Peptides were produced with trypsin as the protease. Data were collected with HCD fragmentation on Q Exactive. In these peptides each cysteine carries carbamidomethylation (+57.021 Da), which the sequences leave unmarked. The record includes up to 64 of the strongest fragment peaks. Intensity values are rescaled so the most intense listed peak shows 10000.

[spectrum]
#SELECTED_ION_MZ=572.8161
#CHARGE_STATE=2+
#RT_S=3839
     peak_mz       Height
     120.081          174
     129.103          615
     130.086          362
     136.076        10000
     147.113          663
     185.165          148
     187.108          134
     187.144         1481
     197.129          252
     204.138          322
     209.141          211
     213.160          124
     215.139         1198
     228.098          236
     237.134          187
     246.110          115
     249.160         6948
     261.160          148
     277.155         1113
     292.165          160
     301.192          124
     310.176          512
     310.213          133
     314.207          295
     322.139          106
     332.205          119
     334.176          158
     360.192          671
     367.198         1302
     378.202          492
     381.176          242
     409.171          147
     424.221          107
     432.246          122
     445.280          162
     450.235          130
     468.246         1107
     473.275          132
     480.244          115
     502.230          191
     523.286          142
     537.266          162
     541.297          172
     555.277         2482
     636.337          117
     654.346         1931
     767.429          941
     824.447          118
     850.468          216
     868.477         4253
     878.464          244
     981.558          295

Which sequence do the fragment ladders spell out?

Precursor m/z 572.8161 at 2+ works out to 1143.618 Da neutral mass.

For the y series, read from the C-terminus and start from water plus a proton (19.018):
y1 147.113: +128.095 = K
y2 310.176: +163.063 = Y
y3 367.198: +57.022 = G
y4 468.246: +101.048 = T
y5 555.277: +87.031 = S
y6 654.346: +99.069 = V
y7 767.429: +113.083 = L/I
y8 868.477: +101.048 = T
y9 981.558: +113.081 = L/I
How far from the last y ion to MH+? 163.07 = Y

b series read N-terminus first; origin at a proton (1.007):
b2 277.155: +276.148 = possibly L/I + Y (order not shown)
b3 378.202: +101.047 = T

Result: YITLVSTGYK, 1143.618 Da (calculated). These steps cannot tell L from I.

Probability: 99%
Annotation: y1-H2O+ (129.103) | y1-NH3+ (130.086) | immonium Y (136.076) | y1+ (147.113) | int. LV-CO (185.165) | int. VS (187.108) | int. IT-CO (187.144) | int. IT-H2O (197.129) | int. LV (213.160) | int. IT (215.139) | int. STG-H2O (228.098) | int. STG (246.110) | a2+ (249.160) | b2+ (277.155) | y2-H2O+ (292.165) | y2+ (310.176) | int. TLV (314.207) | int. TGY (322.139) | b3-H2O+ (360.192) | y3+ (367.198) | b3+ (378.202) | int. STGY (409.171) | y4-H2O+ (450.235) | y4+ (468.246) | b4-H2O+ (473.275) | y5-H2O+ (537.266) | y5+ (555.277) | y6-H2O+ (636.337) | y6+ (654.346) | y7+ (767.429) | y8-H2O+ (850.468) | y8+ (868.477) | y9+ (981.558)